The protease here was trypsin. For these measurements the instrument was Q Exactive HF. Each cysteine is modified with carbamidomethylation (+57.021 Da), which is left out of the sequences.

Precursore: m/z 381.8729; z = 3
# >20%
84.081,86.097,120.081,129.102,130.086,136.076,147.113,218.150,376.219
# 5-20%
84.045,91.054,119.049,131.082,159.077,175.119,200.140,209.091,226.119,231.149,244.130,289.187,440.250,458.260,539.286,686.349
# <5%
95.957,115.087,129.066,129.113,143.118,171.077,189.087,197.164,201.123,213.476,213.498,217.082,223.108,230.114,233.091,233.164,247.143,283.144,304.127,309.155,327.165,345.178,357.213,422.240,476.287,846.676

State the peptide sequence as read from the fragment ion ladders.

At charge 3+, a precursor m/z of 381.8729 gives a neutral mass of 1142.597 Da.

Reading from the C-terminal end, the y series starts at water plus a proton (19.018):
y1 147.113: +128.095 = K
y2 218.150: +71.037 = A
y3 289.187: +71.037 = A
y4 376.219: +87.032 = S
y5 539.286: +163.067 = Y
y6 686.349: +147.063 = F
From the last y ion to the intact peptide (MH+): 457.26 = a gap, left open

Reading the b ions from the N-terminus, with a proton (1.007) as the start:
b2 217.082: +216.075 = perhaps D + T, or E + S (order unknown)
b3 345.178: +128.096 = K
b4 458.260: +113.082 = L/I

The steps fix [216.075]KLFYSAAK, where a mass stands for residues that they leave open. I and L are not distinguished.

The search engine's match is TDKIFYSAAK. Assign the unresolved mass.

216.075 Da is TD, whose residues add up to 216.075.
The whole peptide comes to 1142.597 Da, against 1142.597 measured.

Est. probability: 99%
Ion assignments: {"imm K-17": 84.081, "imm L/I": 86.097, "imm F": 120.081, "y1-18": 129.102, "y1-17": 130.086, "int SA-28": 131.082, "imm Y": 136.076, "y1": 147.113, "int SA": 159.077, "a2": 189.087, "y2-18": 200.140, "y2-17": 201.123, "b2": 217.082, "y2": 218.150, "int SAA": 230.114, "int DK": 244.130, "y3": 289.187, "b3-18": 327.165, "b3": 345.178, "int DKI": 357.213, "y4": 376.219, "b4-18": 440.250, "b4": 458.260, "y5": 539.286, "y6": 686.349}